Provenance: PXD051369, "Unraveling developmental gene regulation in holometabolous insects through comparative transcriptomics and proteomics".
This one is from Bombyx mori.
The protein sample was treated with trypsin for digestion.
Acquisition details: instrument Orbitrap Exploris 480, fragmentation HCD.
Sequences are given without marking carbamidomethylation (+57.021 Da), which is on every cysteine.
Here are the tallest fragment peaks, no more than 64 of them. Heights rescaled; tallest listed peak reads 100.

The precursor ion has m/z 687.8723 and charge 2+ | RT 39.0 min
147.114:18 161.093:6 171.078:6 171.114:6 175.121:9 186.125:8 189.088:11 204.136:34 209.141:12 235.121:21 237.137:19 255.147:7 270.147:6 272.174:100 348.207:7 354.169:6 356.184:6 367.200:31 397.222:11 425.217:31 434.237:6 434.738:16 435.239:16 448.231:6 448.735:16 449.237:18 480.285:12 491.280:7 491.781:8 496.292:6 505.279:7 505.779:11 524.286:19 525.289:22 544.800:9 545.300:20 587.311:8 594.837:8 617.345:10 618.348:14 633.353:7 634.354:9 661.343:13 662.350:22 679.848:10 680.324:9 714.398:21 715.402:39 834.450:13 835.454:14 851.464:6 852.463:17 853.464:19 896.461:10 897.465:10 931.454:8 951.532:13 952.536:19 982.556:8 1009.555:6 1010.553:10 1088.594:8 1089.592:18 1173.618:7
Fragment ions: {"147.114": "y1 +K", "204.136": "y2 +G", "367.200": "y3 +Y", "480.285": "y4 +L", "617.345": "y5 +H", "714.398": "y6 +P", "851.464": "y7 +H", "189.088": "b2 +ST", "425.217": "b4 +VH", "524.286": "b5 +V", "661.343": "b6 +H", "448.231": "b8++ +PH", "186.125": "y2-H2O", "171.078": "b2-H2O", "270.147": "b3-H2O", "161.093": "a2", "397.222": "a4", "496.292": "a5", "633.353": "a6", "348.207": "internal PHL"}
Interpretation: STVHVHPHLYGK (almost certain, 99%)
Explained intensity: 30%
Cleavages seen: 9 of 11
Neutral mass: 1373.730 Da
Order not shown by the fragments: S1-T2, V3-H4